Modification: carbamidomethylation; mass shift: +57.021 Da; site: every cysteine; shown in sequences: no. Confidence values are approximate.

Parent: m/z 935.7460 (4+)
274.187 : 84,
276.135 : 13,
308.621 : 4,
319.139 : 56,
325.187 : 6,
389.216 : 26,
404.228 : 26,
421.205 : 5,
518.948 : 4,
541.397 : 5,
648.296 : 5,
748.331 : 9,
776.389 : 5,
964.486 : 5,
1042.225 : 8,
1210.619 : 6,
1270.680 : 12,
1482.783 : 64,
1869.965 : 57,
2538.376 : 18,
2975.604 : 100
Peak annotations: {"y2": 274.19, "y3": 389.22, "y6": 648.30, "y7": 776.39, "y28": 2975.60, "b3": 319.14, "b24": 2538.38, "b28++": 1482.78, "b7-NH3": 748.33, "internal-PNL": 325.19}
Likeliest peptide: FGNIDAFPNLLGGGLAVKEEREPLVDVIKGSDDVR (0.60) or another sequence or form (0.40)
Neutral mass: 3738.955 Da

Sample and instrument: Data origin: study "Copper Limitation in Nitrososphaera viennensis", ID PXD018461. organism=Nitrososphaera viennensis EN76. The sample: strain: EN76; material: cells; treatment: copper limitation (TETA chelator); time: 13 days; extract: TRIzol protein extract. Protease used: trypsin. Which instrument? Q Exactive Plus. Where isotope peaks gave a fragment's charge, it was converted to its singly charged m/z.